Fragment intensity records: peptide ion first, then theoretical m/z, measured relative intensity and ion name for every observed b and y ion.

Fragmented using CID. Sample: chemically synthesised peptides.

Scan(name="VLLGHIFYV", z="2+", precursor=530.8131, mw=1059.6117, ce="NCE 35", msms={
    472.274: (100, "b8++"),
    943.540: (88, "b8"),
    780.477: (84, "b7"),
    848.466: (84, "y7"),
    281.150: (55, "y2"),
    213.160: (26, "b2"),
    735.382: (19, "y6"),
    633.408: (14, "b6"),
    424.737: (10, "y7++"),
    428.218: (7, "y3"),
    481.279: (5, "y8++"),
    961.551: (5, "y8"),
    326.244: (4, "b3"),
    390.742: (3, "b7++"),
    520.324: (3, "b5"),
    541.302: (2, "y4"),
    678.361: (1, "y5")
})

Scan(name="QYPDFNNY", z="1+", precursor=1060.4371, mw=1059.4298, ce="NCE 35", msms={
    769.315: (100, "y6"),
    879.363: (38, "b7"),
    651.277: (5, "b5"),
    765.320: (3, "b6"),
    410.167: (2, "y3"),
    557.235: (2, "y4"),
    932.378: (2, "y7")
})

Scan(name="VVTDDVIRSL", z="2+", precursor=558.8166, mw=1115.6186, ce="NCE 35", msms={
    918.489: (100, "y8"),
    375.235: (47, "y3"),
    488.319: (38, "y4"),
    898.499: (38, "b8"),
    493.269: (23, "b9++"),
    530.246: (21, "b5"),
    742.398: (21, "b7"),
    199.144: (19, "b2"),
    449.753: (18, "b8++"),
    629.314: (18, "b6"),
    459.748: (16, "y8++"),
    817.441: (16, "y7"),
    219.134: (14, "y2"),
    702.414: (13, "y6"),
    587.388: (11, "y5"),
    300.192: (7, "b3"),
    985.531: (7, "b9"),
    415.219: (6, "b4"),
    509.282: (6, "y9++"),
    351.711: (1, "y6++"),
    1017.557: (1, "y9")
})

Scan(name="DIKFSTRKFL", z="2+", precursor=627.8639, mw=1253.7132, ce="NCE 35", msms={
    570.350: (100, "y9++"),
    513.808: (91, "y8++"),
    898.515: (80, "y7"),
    751.446: (47, "y6"),
    563.366: (31, "y4"),
    562.317: (30, "b9++"),
    504.282: (22, "b4"),
    488.782: (17, "b8++"),
    664.414: (9, "y5"),
    1026.609: (9, "y8"),
    976.557: (6, "b8"),
    449.761: (5, "y7++"),
    279.170: (4, "y2"),
    848.462: (4, "b7"),
    407.265: (3, "y3"),
    591.314: (3, "b5"),
    357.213: (2, "b3"),
    229.118: (1, "b2")
})

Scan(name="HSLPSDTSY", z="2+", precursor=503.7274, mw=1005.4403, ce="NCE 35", msms={
    825.374: (100, "b8"),
    182.081: (45, "y1"),
    738.342: (43, "b7"),
    269.113: (29, "y2"),
    413.190: (18, "b8++"),
    669.273: (13, "y6"),
    338.182: (11, "b3"),
    637.294: (10, "b6"),
    370.161: (9, "y3"),
    225.098: (3, "b2"),
    522.267: (3, "b5")
})

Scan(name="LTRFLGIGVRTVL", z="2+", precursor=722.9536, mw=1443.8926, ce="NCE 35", msms={
    666.411: (100, "y12++"),
    657.406: (29, "b12++"),
    644.409: (24, "y6"),
    814.515: (22, "y8"),
    1074.667: (20, "y10"),
    557.348: (14, "b10++"),
    927.599: (13, "y9"),
    607.872: (12, "b11++"),
    801.498: (11, "b7"),
    957.588: (8, "b9"),
    371.240: (6, "b3"),
    858.520: (6, "b8"),
    631.393: (5, "b5"),
    488.319: (4, "y4"),
    587.388: (4, "y5"),
    615.888: (4, "y11++"),
    688.414: (4, "b6"),
    757.493: (4, "y7"),
    518.309: (3, "b4"),
    1214.737: (2, "b11"),
    215.139: (1, "b2"),
    379.250: (1, "y7++"),
    479.298: (1, "b9++")
})